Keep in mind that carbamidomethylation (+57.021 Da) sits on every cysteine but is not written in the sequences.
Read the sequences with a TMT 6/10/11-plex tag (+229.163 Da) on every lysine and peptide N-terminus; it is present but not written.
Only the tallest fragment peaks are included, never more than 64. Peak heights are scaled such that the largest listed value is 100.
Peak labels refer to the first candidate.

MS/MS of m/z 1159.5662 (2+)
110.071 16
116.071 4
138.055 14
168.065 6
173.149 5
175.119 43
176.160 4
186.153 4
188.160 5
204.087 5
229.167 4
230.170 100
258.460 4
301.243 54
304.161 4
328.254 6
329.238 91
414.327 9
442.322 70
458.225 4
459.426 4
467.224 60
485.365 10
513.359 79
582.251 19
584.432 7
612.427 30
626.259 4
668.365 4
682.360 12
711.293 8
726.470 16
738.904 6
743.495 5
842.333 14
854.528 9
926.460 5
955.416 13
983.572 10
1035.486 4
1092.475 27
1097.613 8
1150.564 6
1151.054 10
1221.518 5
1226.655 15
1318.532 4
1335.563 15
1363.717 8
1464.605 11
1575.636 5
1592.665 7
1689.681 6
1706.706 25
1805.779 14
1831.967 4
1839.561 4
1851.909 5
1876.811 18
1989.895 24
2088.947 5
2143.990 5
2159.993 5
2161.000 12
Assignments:
  110.071 immonium H
  175.119 y1
  230.170 tag ion
  301.243 a1
  304.161 y2
  329.238 b1
  414.327 a2
  442.322 b2
  467.224 y3
  485.365 a3
  513.359 b3
  582.251 y4
  584.432 a4
  612.427 b4
  682.360 b10(2+)
  711.293 y5
  726.470 b5
  738.904 b11(2+)
  842.333 y6
  854.528 b6
  926.460 b14(2+)
  955.416 y7
  983.572 b7
  1092.475 y8
  1097.613 b8
  1150.564 precursor-H2O(2+)
  1151.054 precursor-NH3(2+)
  1221.518 y9
  1226.655 b9
  1318.532 y10-NH3
  1335.563 y10
  1363.717 b10
  1464.605 y11
  1575.636 y12-NH3
  1592.665 y12
  1689.681 y13-NH3
  1706.706 y13
  1805.779 y14
  1851.909 b14
  1876.811 y15
  1989.895 y16
Top candidate: VLAVNQENEHLMEDYER
Conf.: secure, 99%
Formula: C96[13C]4H157N26[15N]O34S
Mass error: -1.4 ppm
Intensity explained: 88%
Cleavages seen: 16 of 16
Protein match: Alpha-actinin-4 (Actn4, P57780)
Species: Mus musculus
Neutral mass: 2317.118 Da
Order not shown by the fragments: none

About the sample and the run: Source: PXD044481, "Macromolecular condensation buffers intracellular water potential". Material from Mus musculus was analysed. Recorded for this sample: material: primary lung fibroblasts; tmt channels: control, hypoosmotic, hyperosmotic, low temperature, high temperature (duplicates) mixed in one run. The sample was digested using trypsin. Mass spectrometer: Q Exactive. Fragmentation method: HCD.